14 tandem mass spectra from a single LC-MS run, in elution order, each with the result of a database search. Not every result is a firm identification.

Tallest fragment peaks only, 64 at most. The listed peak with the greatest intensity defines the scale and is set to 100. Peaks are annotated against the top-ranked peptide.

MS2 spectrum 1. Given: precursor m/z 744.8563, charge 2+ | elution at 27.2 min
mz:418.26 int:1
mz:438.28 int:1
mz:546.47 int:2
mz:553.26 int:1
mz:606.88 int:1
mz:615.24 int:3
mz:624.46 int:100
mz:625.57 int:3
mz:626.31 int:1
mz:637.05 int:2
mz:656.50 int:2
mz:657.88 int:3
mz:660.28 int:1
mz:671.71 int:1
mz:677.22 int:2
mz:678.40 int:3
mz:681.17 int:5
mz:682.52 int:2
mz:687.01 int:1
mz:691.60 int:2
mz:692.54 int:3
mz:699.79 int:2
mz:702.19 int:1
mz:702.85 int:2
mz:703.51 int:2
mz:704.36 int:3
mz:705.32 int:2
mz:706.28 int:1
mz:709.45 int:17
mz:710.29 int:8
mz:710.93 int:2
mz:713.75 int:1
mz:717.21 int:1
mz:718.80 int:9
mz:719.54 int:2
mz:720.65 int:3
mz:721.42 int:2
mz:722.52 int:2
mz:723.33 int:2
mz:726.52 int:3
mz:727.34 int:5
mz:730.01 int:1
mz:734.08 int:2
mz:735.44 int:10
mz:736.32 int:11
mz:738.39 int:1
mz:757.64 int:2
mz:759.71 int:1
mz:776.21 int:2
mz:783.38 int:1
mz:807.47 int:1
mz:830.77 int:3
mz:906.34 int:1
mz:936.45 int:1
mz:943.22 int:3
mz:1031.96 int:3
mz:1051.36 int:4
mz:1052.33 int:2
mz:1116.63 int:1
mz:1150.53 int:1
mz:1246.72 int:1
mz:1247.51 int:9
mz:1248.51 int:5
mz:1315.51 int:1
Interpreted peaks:
y8	1051.36
y10 +PV	1247.51
y10^2	624.46
y12^2 +GI	709.45
b9	943.22
parent-18^2	735.44
y8 M+1	1052.33
y10 M+1	1248.51
Shortlist:
  AGIPVDETC[+57.0215]ELER	high
Share of listed intensity explained: 53% | Backbone bonds with an ion: 4 of 12 | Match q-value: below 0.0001

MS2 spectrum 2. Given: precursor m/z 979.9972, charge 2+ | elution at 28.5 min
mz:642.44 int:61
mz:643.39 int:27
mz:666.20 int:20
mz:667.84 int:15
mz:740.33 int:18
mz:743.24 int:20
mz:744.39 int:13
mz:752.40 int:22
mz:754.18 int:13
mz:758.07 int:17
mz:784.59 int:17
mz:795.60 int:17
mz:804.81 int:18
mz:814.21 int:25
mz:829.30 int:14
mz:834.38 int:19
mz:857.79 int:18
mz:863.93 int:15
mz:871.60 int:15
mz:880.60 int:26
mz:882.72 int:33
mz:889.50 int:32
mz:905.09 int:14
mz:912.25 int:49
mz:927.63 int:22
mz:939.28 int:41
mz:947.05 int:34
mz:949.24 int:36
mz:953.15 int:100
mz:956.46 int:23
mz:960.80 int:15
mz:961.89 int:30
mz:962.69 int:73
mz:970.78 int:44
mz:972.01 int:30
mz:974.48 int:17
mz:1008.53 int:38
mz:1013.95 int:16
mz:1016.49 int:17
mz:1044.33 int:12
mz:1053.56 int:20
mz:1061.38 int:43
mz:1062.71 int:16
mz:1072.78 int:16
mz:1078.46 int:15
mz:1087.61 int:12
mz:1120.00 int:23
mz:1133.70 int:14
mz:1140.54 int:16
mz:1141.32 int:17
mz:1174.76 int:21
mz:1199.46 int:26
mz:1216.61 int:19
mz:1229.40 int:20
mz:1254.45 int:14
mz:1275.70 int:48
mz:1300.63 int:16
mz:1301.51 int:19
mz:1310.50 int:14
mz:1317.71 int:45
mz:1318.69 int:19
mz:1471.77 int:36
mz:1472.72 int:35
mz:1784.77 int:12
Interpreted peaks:
y6	642.44
y9 +C[+57.0215]AT	974.48
y10 +S	1061.38
y11 +L	1174.76
y12 +T	1275.70
y14 +PV	1471.77
b12	1216.61
b13 +T	1317.71
y9-18	956.46
b9-18	880.60
parent-18^2	970.78
y6 M+1	643.39
b13 M+1	1318.69
y14 M+1	1472.72
Shortlist:
  VETGTPVTLSC[+57.0215]ATPGAEIR	high
Share of listed intensity explained: 29% | Backbone bonds with an ion: 7 of 18 | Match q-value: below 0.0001

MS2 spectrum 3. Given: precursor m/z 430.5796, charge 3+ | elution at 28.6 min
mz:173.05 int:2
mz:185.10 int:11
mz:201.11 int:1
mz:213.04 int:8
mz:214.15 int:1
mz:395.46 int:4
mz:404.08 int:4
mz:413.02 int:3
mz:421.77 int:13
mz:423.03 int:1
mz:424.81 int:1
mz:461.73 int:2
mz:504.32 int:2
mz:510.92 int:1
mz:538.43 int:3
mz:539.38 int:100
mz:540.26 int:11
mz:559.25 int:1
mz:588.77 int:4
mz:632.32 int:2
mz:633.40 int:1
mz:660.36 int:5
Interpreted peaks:
y7^2	404.08
y10^2 +GVD	539.38
y11^2 +V	588.77
b2 +LV	213.04
a2 or b4^2	185.10
Shortlist:
  LVGVDALGFKDR	fairly high
Share of listed intensity explained: 69% | Backbone bonds with an ion: 3 of 11 | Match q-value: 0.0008

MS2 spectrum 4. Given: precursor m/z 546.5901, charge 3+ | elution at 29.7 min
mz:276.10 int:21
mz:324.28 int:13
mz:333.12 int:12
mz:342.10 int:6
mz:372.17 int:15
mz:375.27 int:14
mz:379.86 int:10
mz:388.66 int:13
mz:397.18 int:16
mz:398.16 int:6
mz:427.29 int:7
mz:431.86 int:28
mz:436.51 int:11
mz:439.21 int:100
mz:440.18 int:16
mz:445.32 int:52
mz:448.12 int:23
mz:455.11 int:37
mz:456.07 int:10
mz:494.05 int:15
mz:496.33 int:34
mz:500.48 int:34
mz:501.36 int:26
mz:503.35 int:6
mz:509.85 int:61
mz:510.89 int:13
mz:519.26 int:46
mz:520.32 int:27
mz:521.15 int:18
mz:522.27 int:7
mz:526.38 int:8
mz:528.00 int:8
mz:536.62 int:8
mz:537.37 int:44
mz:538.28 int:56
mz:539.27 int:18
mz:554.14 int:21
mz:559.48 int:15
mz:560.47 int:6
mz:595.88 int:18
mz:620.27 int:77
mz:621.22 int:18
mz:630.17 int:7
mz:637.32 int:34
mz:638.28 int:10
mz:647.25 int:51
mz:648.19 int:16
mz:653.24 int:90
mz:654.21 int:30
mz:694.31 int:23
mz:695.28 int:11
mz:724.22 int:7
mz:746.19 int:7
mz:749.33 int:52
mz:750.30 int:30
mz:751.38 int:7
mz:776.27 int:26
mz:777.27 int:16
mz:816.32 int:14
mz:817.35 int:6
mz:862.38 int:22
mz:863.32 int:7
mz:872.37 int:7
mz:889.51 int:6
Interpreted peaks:
y2 +EK	276.10
y3 +G	333.12
y4 +D	448.12
y5 +A	519.26
y6 +Q	647.25
y6^2	324.28
y7 +E	776.27
y7^2	388.66
y8 +I	889.51
y8^2	445.32
y9^2 +E	509.85
y10^2 +V	559.48
b5	620.27
b6 +E	749.33
b7 +I	862.38
b7^2	431.86
b8^2 +E	496.33
b10^2 +QA	595.88
b11^2 +D	653.24
b13^2 +GE	746.19
y6-17	630.17
y8-17	872.37
b5 M+1	621.22
y6 M+1	648.19
b6 M+1	750.30
y7 M+1	777.27
b7 M+1	863.32
Shortlist:
  YDELVEIEQADGEK	high
Share of listed intensity explained: 52% | Backbone bonds with an ion: 10 of 13 | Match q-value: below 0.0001

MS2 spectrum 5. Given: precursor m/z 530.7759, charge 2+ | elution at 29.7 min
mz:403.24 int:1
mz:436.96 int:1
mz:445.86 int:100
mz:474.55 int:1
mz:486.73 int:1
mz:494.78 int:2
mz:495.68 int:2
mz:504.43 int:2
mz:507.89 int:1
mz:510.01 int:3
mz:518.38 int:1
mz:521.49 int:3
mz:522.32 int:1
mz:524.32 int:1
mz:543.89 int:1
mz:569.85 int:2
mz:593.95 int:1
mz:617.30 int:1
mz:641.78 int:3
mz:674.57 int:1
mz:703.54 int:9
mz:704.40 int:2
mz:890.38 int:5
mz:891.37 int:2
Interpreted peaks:
y7	890.38
y7^2	445.86
b5	510.01
parent-18^2	521.49
y7 M+1	891.37
Shortlist:
  GIPEINFDR	fairly high
Share of listed intensity explained: 75% | Backbone bonds with an ion: 2 of 8 | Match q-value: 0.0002

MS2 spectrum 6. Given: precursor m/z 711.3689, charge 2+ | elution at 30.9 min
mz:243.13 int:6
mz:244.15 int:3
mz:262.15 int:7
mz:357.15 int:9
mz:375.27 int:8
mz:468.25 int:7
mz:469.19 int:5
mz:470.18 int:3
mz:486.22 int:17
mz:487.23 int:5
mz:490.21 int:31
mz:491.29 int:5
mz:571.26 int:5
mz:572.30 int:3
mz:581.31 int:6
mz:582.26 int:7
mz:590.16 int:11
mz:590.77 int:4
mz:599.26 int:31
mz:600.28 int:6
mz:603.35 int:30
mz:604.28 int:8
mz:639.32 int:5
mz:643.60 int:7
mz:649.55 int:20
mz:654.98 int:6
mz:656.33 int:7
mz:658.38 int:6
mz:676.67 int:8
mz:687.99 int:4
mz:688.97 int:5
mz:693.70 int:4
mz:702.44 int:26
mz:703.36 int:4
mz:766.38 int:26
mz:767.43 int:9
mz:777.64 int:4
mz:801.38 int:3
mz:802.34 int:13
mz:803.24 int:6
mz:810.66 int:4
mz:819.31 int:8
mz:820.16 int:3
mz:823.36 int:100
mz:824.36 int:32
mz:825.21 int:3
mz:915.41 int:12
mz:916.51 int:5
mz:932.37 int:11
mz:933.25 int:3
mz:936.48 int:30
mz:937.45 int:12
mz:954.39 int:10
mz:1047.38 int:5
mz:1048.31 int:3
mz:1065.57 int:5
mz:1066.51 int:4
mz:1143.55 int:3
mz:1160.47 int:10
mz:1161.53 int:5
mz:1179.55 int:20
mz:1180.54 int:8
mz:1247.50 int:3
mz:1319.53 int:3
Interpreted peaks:
y2 +SR	262.15
y3 +I	375.27
y4 +D	490.21
y5 +I	603.35
y6 +Y	766.38
y7 +G	823.36
y8 +L	936.48
y9 +E	1065.57
y10 +N	1179.55
y10^2	590.16
y11^2 +E	654.98
b2 +IE	243.13
b3 +N	357.15
b4 +E	486.22
b5 +L	599.26
b6 +G	656.33
b7 +Y	819.31
b8 +I	932.37
b9 +D	1047.38
b10 +I	1160.47
b11 +S	1247.50
b4-18	468.25
b5-17	582.26
b6-17	639.32
b7-18	801.38
b7-17	802.34
b8-17	915.41
b10-17	1143.55
a5	571.26
parent-18^2	702.44
b4 M+1	487.23
y4 M+1	491.29
b5 M+1	600.28
y5 M+1	604.28
y6 M+1	767.43
b7-17 M+1	803.24
b7 M+1	820.16
y7 M+1	824.36
b8-17 M+1	916.51
b8 M+1	933.25
y8 M+1	937.45
b9 M+1	1048.31
y10 M+1	1180.54
Shortlist:
  IENELGYIDISR	high
Share of listed intensity explained: 83% | Backbone bonds with an ion: 11 of 11 | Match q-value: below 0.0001

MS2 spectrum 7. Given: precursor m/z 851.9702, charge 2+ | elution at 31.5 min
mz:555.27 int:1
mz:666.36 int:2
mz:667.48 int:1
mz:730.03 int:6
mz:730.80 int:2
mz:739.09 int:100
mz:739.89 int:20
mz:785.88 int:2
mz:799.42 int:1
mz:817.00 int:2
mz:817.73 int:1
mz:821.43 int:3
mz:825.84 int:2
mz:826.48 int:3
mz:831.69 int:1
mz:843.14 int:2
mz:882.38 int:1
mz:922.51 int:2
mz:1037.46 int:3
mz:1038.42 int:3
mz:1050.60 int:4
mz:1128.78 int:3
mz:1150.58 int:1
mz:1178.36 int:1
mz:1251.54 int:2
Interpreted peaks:
y7	821.43
y9 +DT	1037.46
y13^2	739.09
b6	666.36
y13-18^2	730.03
parent-18^2	843.14
b6 M+1	667.48
Shortlist:
  LIPQTIDTPDYSVLK	low
  LIPQTLDTPDYSVLK	low

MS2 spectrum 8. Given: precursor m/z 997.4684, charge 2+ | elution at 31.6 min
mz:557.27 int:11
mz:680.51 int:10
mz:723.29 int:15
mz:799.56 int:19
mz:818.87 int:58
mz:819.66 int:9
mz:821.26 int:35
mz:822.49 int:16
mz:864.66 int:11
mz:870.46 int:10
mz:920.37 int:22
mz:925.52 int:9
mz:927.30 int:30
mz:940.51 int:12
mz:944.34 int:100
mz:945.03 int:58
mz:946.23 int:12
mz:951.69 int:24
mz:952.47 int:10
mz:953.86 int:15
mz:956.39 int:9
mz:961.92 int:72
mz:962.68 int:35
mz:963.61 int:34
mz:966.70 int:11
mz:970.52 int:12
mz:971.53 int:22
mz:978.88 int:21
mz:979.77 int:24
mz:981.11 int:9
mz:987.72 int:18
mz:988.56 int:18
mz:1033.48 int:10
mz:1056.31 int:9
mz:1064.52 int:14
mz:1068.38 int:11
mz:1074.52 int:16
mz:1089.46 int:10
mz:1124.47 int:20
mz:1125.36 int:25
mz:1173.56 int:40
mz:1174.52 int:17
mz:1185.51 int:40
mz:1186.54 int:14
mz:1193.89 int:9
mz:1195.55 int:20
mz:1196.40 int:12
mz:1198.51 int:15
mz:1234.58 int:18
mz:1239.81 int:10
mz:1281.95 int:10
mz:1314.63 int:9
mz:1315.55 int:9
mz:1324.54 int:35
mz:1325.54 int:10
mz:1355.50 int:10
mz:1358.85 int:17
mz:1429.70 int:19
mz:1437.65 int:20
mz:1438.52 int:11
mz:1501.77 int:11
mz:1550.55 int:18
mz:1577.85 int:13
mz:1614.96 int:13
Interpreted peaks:
y7	821.26
y8 +V	920.37
y10 +GF	1124.47
y11 +A	1195.55
y12 +E	1324.54
y13 +I	1437.65
b5	557.27
b8 +IEA	870.46
b9 +G	927.30
b10 +F	1074.52
b11 +V	1173.56
parent-18^2	988.56
b11 M+1	1174.52
y11 M+1	1196.40
y12 M+1	1325.54
y13 M+1	1438.52
Shortlist:
  C[+57.0215]PSVLIEAGFVSNDNESR	fairly high
Share of listed intensity explained: 25% | Backbone bonds with an ion: 7 of 17 | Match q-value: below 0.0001

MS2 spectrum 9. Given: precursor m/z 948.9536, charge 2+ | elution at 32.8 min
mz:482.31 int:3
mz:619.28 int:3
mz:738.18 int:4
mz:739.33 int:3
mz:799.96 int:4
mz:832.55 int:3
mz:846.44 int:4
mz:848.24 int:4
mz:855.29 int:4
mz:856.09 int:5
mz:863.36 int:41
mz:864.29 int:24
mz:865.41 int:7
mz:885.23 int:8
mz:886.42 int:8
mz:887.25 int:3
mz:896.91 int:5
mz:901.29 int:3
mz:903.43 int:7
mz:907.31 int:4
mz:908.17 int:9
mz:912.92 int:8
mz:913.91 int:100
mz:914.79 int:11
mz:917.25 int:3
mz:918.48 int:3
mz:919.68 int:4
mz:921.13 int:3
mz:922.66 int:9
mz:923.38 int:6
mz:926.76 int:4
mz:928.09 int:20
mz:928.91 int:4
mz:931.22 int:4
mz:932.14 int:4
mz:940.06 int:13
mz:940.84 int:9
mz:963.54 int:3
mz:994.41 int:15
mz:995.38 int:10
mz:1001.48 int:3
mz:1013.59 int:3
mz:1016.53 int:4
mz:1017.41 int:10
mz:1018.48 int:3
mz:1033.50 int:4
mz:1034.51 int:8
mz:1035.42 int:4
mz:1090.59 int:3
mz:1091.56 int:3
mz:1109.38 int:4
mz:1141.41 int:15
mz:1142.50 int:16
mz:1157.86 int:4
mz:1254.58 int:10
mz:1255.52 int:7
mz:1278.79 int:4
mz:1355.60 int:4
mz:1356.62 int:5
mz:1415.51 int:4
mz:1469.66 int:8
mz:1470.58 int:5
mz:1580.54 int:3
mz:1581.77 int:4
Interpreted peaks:
y4	482.31
y5 +H	619.28
y7 +PF	863.36
y8 +M	994.41
y9 +F	1141.41
y10 +L	1254.58
y11 +T	1355.60
y12 +N	1469.66
y13^2 +E	799.96
b8	903.43
b9 +M	1034.51
b12 +PFH	1415.51
y7-17	846.44
y13-17	1581.77
b9-18	1016.53
b9-17	1017.41
parent-18^2	940.06
y7 M+1	864.29
y8 M+1	995.38
b9-17 M+1	1018.48
b9 M+1	1035.42
y10 M+1	1255.52
y12 M+1	1470.58
Shortlist:
  GIQENTLFMPFHYGDK	high
Share of listed intensity explained: 40% | Backbone bonds with an ion: 9 of 15 | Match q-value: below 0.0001

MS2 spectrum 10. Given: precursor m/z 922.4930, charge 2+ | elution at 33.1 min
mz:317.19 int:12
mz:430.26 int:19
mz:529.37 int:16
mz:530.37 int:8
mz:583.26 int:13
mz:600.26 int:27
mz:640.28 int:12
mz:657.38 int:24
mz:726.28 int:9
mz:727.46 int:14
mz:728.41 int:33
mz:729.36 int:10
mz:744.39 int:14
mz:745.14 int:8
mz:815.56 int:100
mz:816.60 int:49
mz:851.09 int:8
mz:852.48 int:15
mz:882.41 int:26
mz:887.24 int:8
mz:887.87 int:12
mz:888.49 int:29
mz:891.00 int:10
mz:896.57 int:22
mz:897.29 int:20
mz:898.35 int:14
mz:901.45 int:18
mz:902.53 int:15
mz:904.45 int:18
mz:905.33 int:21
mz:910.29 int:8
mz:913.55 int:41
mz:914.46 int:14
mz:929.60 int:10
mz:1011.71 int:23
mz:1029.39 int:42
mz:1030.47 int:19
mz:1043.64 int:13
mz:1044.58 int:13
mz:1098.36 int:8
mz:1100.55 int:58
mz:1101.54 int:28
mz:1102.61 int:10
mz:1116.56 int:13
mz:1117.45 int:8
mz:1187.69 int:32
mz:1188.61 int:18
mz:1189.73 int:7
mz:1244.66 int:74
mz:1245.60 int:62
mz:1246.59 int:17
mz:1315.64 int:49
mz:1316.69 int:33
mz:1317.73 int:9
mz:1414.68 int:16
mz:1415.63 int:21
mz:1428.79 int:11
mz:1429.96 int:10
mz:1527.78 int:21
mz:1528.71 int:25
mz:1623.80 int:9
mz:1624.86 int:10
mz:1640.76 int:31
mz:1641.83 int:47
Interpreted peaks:
y3 +LGK	317.19
y4 +L	430.26
y7 +AQV	728.41
y8 +S	815.56
y10 +DI	1043.64
y11 +G	1100.55
y12 +S	1187.69
y13 +G	1244.66
y14 +A	1315.64
y15 +L	1428.79
b6	600.26
b8 +GS	744.39
b11 +GDI	1029.39
b12 +S	1116.56
b15 +AQV	1414.68
b16 +L	1527.78
b17 +L	1640.76
b6-17	583.26
b7-17	640.28
b8-18	726.28
b8-17	727.46
b12-18	1098.36
b17-17	1623.80
y5 or b5	529.37
y6 or b7	657.38
parent-18^2	913.55
y7 M+1	729.36
y8 M+1	816.60
b11 M+1	1030.47
y11 M+1	1101.54
b12 M+1	1117.45
y12 M+1	1188.61
y13 M+1	1245.60
y14 M+1	1316.69
y15 M+1	1429.96
b17-17 M+1	1624.86
Shortlist:
  NVSDLAGSGDISAQVLLGK	high
Share of listed intensity explained: 68% | Backbone bonds with an ion: 11 of 18 | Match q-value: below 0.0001

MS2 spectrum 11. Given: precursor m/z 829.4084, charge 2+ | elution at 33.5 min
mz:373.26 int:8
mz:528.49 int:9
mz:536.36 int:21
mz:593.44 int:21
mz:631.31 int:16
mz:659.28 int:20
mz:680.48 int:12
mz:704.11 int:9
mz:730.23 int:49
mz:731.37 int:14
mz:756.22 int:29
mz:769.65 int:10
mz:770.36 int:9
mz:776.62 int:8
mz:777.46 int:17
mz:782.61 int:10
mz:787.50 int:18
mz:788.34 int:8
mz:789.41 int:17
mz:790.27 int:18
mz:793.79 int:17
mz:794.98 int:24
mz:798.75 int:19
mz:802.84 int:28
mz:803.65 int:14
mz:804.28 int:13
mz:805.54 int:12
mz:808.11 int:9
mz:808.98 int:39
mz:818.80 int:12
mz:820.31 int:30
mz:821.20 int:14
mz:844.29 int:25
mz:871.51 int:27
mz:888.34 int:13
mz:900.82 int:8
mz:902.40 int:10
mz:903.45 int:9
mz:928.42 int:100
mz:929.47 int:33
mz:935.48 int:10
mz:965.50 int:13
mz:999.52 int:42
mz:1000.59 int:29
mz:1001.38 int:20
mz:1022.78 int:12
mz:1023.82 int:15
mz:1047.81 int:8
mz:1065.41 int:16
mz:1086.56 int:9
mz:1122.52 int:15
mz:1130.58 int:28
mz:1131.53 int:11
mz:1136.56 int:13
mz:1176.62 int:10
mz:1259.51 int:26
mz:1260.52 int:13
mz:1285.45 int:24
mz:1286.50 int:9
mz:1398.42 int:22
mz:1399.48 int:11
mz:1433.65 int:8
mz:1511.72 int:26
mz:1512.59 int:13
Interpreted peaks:
y3 +IIK	373.26
y4 +Y	536.36
y5 +G	593.44
y6 +Y	756.22
y7 +D	871.51
y8 +G	928.42
y9 +A	999.52
y10 +M	1130.58
y11 +E	1259.51
b5	528.49
b6 +M	659.28
b7 +A	730.23
b8 +G	787.50
b9 +D	902.40
b10 +Y	1065.41
b11 +G	1122.52
b12 +Y	1285.45
b13 +I	1398.42
b14 +I	1511.72
a6	631.31
parent-18^2	820.31
b7 M+1	731.37
b8 M+1	788.34
y8 M+1	929.47
y9 M+1	1000.59
y10 M+1	1131.53
y11 M+1	1260.52
b12 M+1	1286.50
b13 M+1	1399.48
b14 M+1	1512.59
Shortlist:
  AVDIEMAGDYGYIIK	high
Share of listed intensity explained: 59% | Backbone bonds with an ion: 11 of 14 | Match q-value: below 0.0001

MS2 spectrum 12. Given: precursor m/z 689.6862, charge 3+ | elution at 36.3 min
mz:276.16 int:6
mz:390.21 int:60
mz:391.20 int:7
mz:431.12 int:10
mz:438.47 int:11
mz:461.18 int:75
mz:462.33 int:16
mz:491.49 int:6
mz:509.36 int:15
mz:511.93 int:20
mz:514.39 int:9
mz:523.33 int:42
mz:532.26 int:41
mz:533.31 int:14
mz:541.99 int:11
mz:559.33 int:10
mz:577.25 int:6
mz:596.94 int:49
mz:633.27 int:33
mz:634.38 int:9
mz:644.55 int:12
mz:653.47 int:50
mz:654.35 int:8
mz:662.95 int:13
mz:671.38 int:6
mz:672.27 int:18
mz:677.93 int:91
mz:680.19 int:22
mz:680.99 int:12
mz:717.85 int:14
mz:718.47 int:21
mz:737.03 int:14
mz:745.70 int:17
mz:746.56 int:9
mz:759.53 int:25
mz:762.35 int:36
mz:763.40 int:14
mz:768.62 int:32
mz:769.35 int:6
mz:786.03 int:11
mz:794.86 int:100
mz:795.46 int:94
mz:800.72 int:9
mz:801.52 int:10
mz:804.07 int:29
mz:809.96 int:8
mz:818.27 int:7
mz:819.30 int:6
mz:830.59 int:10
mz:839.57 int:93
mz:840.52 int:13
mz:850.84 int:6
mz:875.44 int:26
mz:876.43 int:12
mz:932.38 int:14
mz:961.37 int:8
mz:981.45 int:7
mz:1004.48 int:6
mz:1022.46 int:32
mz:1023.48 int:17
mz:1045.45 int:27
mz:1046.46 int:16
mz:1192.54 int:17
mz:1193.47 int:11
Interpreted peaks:
y2 +EK	276.16
y3 +N	390.21
y4 +A	461.18
y5 +A	532.26
y6 +T	633.27
y7 +E	762.35
y8 +L	875.44
y8^2	438.47
y9 +F	1022.46
y9^2	511.93
y14^2	809.96
b5	577.25
b7 +IQ	818.27
b8 +N	932.38
b9 +I	1045.45
b9^2	523.33
b10 +F	1192.54
b10^2	596.94
b11^2 +L	653.47
b12^2 +E	717.85
b13^2 +T	768.62
b14^2 +A	804.07
b15^2 +A	839.57
y9-18	1004.48
y13-18^2	737.03
b4-18	431.12
b6-18	672.27
b9-18^2	514.39
b13-18^2	759.53
b14-18^2	794.86
b15-18^2	830.59
y10-18^2 or b5-18	559.33
y3 M+1	391.20
y4 M+1	462.33
y5 M+1	533.31
y6 M+1	634.38
y7 M+1	763.40
y8 M+1	876.43
y9 M+1	1023.48
b9 M+1	1046.46
b10 M+1	1193.47
Shortlist:
  EGYVQIQNIFLETAANEK	high
Share of listed intensity explained: 72% | Backbone bonds with an ion: 12 of 17 | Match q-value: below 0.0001

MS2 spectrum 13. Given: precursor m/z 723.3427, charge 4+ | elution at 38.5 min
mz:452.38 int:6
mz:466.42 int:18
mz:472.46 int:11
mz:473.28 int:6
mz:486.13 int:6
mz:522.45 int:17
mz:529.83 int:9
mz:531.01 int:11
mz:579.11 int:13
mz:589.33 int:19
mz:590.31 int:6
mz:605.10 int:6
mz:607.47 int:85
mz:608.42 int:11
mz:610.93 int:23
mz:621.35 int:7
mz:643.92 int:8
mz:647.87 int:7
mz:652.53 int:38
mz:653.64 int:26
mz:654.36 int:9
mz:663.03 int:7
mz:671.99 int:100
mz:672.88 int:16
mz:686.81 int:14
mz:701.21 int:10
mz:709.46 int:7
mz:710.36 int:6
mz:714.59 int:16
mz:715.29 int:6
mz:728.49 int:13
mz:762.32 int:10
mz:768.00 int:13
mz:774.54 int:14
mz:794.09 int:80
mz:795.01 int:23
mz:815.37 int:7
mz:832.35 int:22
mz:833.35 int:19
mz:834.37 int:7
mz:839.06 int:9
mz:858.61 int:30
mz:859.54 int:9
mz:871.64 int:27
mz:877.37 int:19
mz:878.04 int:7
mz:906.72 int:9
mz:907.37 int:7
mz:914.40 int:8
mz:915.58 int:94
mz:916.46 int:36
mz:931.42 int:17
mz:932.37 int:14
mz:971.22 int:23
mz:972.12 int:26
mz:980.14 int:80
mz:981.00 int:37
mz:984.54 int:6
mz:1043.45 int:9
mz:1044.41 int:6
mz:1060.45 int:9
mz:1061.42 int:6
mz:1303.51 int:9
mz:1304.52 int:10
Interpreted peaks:
y5	621.35
y9	1043.45
y9^2	522.45
y11^2 +GI	607.47
y12^2 +E	671.99
y13^2 +L	728.49
y13^3	486.13
y14^2 +M	794.09
y14^3	529.83
y15^2 +E	858.61
y16^2 +N	915.58
y16^3	610.93
y17^2 +E	980.14
y18^3 +V	686.81
y20^3 +EN	768.00
y23^3 +NDV	877.37
b5	589.33
b7 +EN	832.35
b8 +V	931.42
b9 +E	1060.45
b11 +NE	1303.51
b11^2	652.53
b13^2 +ML	774.54
y12-18^2	663.03
b6-17	701.21
b7-17	815.37
b8-17	914.40
b14^2 or y22^3	839.06
b5 M+1	590.31
y9 M+1	1044.41
b9 M+1	1061.42
Shortlist:
  FINDVENVENEMLEGIVDAHPDYVK picked at isotope +1	fairly high
Share of listed intensity explained: 64% | Backbone bonds with an ion: 12 of 24

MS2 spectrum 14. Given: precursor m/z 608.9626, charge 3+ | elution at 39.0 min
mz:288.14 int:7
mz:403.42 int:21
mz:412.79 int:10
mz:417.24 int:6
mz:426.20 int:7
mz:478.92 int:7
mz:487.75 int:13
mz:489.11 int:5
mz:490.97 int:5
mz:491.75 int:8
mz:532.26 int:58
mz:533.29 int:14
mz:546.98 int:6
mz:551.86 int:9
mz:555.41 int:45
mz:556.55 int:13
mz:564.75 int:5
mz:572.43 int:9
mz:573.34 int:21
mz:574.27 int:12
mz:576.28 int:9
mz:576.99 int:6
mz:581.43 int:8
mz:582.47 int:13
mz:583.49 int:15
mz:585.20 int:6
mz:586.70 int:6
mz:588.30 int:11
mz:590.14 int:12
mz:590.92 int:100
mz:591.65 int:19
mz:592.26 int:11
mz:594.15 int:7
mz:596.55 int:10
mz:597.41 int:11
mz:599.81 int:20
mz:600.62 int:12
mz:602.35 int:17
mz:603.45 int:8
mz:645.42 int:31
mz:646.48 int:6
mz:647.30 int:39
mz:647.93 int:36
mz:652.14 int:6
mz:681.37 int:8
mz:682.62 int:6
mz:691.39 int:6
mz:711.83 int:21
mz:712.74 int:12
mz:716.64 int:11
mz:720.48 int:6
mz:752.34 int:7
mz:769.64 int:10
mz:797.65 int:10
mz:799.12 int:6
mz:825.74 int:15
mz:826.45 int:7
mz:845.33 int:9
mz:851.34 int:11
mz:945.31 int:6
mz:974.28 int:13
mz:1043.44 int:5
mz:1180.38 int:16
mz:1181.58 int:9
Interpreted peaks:
y2 +LR	288.14
y3 +D	403.42
y4 +E	532.26
y5 +L	645.42
y7 +EA	845.33
y8 +E	974.28
y8^2	487.75
b6	752.34
b7 +V	851.34
b7^2	426.20
b8^2 +E	490.97
b9^2 +E	555.41
b10 +A	1180.38
b10^2	590.92
b11^2 +L	647.30
b12^2 +E	711.83
b13^2 +D	769.64
b14^2 +L	825.74
y8-18^2	478.92
b7-18^2	417.24
y4 M+1	533.29
y5 M+1	646.48
Shortlist:
  M[+15.9949]IEFNTVEEALEDLR	high
Share of listed intensity explained: 52% | Backbone bonds with an ion: 9 of 14 | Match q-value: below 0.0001

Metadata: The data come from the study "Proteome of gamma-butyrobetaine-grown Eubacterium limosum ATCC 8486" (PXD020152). The sample was taken from Eubacterium limosum. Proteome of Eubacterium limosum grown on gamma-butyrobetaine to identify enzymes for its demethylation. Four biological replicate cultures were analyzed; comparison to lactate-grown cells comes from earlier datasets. Sample conditions: strain: ATCC 8486; genome: CP019962.1; material: cells; treatment: gamma-butyrobetaine as growth substrate; dose: 50 mM; medium: defined anaerobic low salt medium. Digested with trypsin. The peptides were measured on Orbitrap Fusion. Expect fragment mass errors of up to 0.5 m/z.